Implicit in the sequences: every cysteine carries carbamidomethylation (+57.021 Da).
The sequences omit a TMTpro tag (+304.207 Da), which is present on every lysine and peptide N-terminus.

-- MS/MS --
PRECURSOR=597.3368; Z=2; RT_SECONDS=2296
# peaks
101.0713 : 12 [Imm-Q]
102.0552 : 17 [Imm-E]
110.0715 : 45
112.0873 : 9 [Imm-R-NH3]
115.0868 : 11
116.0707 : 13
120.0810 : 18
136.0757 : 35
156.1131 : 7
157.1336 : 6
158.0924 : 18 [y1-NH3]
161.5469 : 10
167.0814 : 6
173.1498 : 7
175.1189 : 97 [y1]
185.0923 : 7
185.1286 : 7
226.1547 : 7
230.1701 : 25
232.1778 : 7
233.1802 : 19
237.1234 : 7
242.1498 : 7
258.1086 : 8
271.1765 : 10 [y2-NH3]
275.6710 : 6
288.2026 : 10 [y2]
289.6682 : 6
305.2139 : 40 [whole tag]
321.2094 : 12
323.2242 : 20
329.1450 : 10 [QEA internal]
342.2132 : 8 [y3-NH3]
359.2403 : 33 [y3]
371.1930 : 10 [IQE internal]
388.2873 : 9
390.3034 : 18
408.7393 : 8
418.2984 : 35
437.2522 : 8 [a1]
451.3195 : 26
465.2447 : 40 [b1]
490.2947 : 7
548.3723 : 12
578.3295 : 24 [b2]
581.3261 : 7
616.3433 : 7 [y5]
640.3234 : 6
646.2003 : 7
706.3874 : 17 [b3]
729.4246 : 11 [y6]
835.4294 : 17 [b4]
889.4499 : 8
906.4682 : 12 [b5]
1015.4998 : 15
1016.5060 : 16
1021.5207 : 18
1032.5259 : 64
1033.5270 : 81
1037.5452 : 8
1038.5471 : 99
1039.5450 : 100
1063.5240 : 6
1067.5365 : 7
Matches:
- CIQEALR (prob. 99%)
Mods: only the fixed ones; Chemical formula: C44[13C]7H89N13[15N]2O15S; Calculated monoisotopic mass: 1192.6559 Da; Precursor error: +2.6 ppm; Share of listed intensity explained: 32%; Backbone bonds with an ion: 6 of 6; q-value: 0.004; Measured neutral mass: 1192.659 Da; Specificity: one end was not made by the enzyme

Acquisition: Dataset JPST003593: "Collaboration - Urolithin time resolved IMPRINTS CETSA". The sample was sourced from Homo sapiens. Sample details: strain: HEK293; material: cells; fraction: 8. Cleavage enzyme: trypsin. MS2 spectra: HCD, acquired on Q Exactive.